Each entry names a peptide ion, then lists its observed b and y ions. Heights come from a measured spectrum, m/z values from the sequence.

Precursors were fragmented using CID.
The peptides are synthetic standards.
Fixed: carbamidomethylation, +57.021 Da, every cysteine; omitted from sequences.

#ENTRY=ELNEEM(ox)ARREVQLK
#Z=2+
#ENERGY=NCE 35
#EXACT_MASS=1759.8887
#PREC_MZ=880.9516
m/z,norm. int.,Ion
260.197,2.7,y2
357.177,3.0,b3
388.255,3.2,y3
486.219,4.6,b4
487.324,20.6,y4
495.221,2.7,b8(2+)
500.307,3.6,y8(2+)
573.272,3.2,b9(2+)
573.824,25.2,y9(2+)
615.262,7.6,b5
616.366,6.0,y5
637.793,8.1,b10(2+)
638.346,27.2,y10(2+)
687.328,3.5,b11(2+)
702.867,7.9,y11(2+)
751.357,24.4,b12(2+)
762.297,10.1,b6
772.468,13.6,y6
807.899,100.0,b13(2+)
833.335,3.3,b7
928.569,1.5,y7
989.436,6.0,b8
999.606,2.6,y8
1145.537,9.8,b9
1146.641,3.3,y9
1274.579,3.6,b10
1275.684,3.6,y10
1373.648,2.0,b11
1501.706,0.2,b12
1631.853,0.4,y13

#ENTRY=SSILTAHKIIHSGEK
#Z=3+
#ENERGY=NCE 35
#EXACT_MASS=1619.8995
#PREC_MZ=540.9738
m/z,norm. int.,Ion
167.092,0.3,y3(2+)
175.071,3.7,b2
276.155,2.2,y2
279.138,2.1,y5(2+)
288.155,6.7,b3
333.177,2.4,y3
335.680,1.4,y6(2+)
392.222,3.4,y7(2+)
401.239,6.9,b4
420.209,5.8,y4
456.269,6.7,y8(2+)
476.285,8.2,b9(2+)
502.287,11.0,b5
524.799,26.0,y9(2+)
557.268,7.2,y5
560.317,14.5,y10(2+)
573.324,1.6,b6
601.356,9.2,b11(2+)
610.841,53.8,y11(2+)
667.383,100.0,y12(2+)
670.352,13.0,y6
673.383,11.0,b13(2+)
710.383,12.2,b7
723.925,40.0,y13(2+)
737.904,18.2,b14(2+)
767.441,13.5,y14(2+)
783.436,8.8,y7
838.478,3.3,b8
911.531,2.4,y8
951.562,3.4,b9
1048.590,0.2,y9
1064.646,0.5,b10
1119.627,0.2,y10

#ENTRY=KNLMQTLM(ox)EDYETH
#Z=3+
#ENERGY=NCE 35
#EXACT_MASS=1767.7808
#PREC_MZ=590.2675
m/z,norm. int.,Ion
243.145,3.4,b2
244.138,1.0,b4(2+)
257.124,7.4,y2
275.119,1.9,y4(2+)
308.168,1.6,b5(2+)
332.632,1.0,y5(2+)
356.229,8.3,b3
358.692,9.8,b6(2+)
386.167,11.1,y3
397.154,8.9,y6(2+)
415.234,17.0,b7(2+)
470.671,57.4,y7(2+)
487.270,22.4,b4
488.751,22.1,b8(2+)
527.213,18.9,y8(2+)
549.230,27.2,y4
553.273,21.9,b9(2+)
610.786,17.1,b10(2+)
615.328,22.8,b5
641.766,25.4,y10(2+)
664.257,31.0,y5
692.318,8.2,b11(2+)
707.287,18.8,y11(2+)
716.376,37.5,b6
756.839,9.1,b12(2+)
763.829,9.7,y12(2+)
793.300,64.5,y6
807.363,22.3,b13(2+)
820.850,8.3,y13(2+)
829.460,36.5,b7
940.335,100.0,y7
976.495,5.5,b8
1053.419,2.6,y8
1105.538,0.5,b9
1154.467,1.7,y9
1220.565,0.4,b10
1282.526,0.1,y10

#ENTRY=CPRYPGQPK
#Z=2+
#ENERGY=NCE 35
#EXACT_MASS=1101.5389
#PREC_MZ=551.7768
m/z,norm. int.,Ion
215.126,0.1,y4(2+)
244.166,28.9,y2
258.091,0.7,b2
289.131,0.3,b4(2+)
337.658,0.6,b5(2+)
345.184,0.6,y6(2+)
366.168,0.8,b6(2+)
372.224,1.0,y3
414.192,3.9,b3
423.235,4.3,y7(2+)
429.246,2.3,y4
430.198,4.8,b7(2+)
471.761,3.9,y8(2+)
478.724,5.8,b8(2+)
526.298,8.4,y5
577.255,7.1,b4
674.308,1.0,b5
689.362,3.9,y6
731.329,8.3,b6
845.463,1.0,y7
859.388,100.0,b7
942.516,0.3,y8
956.441,1.2,b8

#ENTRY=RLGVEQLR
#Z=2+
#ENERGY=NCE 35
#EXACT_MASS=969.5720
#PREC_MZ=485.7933
m/z,norm. int.,Ion
175.119,73.0,y1
270.192,11.2,b2
273.156,3.6,y4(2+)
278.166,2.0,b5(2+)
288.203,6.0,y2
322.690,1.3,y5(2+)
327.214,6.7,b3
342.195,2.6,b6(2+)
407.743,2.7,y7(2+)
416.262,69.6,y3
426.282,32.5,b4
545.304,10.5,y4
555.325,100.0,b5
644.373,13.6,y5
683.383,73.5,b6
701.394,53.2,y6
796.468,91.4,b7
814.478,74.2,y7